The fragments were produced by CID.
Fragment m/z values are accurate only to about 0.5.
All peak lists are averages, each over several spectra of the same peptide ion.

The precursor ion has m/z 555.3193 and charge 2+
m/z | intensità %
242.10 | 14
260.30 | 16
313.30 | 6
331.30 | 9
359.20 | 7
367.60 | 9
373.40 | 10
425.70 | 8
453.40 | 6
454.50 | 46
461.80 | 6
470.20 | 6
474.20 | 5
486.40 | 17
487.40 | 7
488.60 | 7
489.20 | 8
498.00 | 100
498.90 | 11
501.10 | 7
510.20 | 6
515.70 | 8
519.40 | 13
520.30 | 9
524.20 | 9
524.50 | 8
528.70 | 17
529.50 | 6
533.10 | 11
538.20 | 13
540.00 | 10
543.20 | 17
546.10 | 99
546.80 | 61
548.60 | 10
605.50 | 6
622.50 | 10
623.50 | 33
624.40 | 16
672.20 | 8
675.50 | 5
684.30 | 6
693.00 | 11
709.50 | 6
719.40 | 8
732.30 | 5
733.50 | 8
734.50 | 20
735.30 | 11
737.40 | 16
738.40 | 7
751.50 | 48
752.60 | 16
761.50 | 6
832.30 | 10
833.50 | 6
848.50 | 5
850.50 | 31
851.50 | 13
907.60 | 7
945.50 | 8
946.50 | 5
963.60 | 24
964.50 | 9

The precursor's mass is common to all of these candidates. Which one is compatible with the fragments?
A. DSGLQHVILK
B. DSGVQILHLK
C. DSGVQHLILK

DSGVQHLILK, candidate C. b and y ions matched: 10 for A, 12 for B and 14 for C.

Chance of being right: 0.99
Marked peaks:
260.30 → y(2)
373.40 → y(3)
486.40 → y(4)
623.50 → y(5)
751.50 → y(6)
907.60 → y(8)
454.50 → y(8)++
498.00 → y(9)++
359.20 → b(4)
737.40 → b(7)
963.60 → b(9)
605.50 → y(5)-H2O
733.50 → y(6)-H2O
734.50 → y(6)-NH3
242.10 → b(3)-H2O
470.20 → b(5)-NH3
719.40 → b(7)-H2O
945.50 → b(9)-H2O
331.30 → a(4)
709.50 → a(7)
850.50 → b(8) or y(7)
546.10 → precursor-H2O++
738.40 → b(7) isotope
752.60 → y(6) isotope
964.50 → b(9) isotope